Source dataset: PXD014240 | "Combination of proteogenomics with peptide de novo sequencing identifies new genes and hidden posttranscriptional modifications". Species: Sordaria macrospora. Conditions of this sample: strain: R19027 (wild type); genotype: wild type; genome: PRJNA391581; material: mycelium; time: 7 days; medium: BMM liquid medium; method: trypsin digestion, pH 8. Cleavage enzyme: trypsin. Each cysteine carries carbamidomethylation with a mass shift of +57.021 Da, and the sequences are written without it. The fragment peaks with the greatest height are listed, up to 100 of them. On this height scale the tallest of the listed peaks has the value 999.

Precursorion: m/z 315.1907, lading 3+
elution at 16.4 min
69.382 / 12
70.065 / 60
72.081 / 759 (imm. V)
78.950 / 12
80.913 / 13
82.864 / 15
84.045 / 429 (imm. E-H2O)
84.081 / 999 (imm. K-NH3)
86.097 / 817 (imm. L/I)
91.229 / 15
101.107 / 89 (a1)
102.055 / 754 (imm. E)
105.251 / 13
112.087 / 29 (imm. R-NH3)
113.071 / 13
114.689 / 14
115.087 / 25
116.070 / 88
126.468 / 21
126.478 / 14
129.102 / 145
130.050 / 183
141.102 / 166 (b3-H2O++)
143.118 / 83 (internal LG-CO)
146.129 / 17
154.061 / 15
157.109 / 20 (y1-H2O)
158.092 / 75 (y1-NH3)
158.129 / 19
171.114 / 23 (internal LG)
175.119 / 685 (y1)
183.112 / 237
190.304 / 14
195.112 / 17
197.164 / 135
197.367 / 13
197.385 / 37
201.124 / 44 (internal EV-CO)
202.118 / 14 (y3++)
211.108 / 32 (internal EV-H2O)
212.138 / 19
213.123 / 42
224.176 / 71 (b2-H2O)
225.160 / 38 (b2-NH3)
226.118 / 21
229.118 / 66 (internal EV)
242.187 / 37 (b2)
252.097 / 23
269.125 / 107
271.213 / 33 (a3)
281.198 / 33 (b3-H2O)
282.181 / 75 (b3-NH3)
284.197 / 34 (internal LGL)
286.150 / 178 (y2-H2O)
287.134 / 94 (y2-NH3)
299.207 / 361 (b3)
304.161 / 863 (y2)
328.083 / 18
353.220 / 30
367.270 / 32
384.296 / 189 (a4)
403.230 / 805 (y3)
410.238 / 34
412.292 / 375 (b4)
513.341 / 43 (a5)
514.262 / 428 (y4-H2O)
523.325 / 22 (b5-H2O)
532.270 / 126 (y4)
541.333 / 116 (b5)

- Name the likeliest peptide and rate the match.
  1. KLGLEVER (prob. 0.99)

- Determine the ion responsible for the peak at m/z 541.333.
  The m/z 541.333 peak is b5, meaning the first 5 residues (KLGLE), charge 1+.

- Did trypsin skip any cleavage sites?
  It contains 1, located after K1.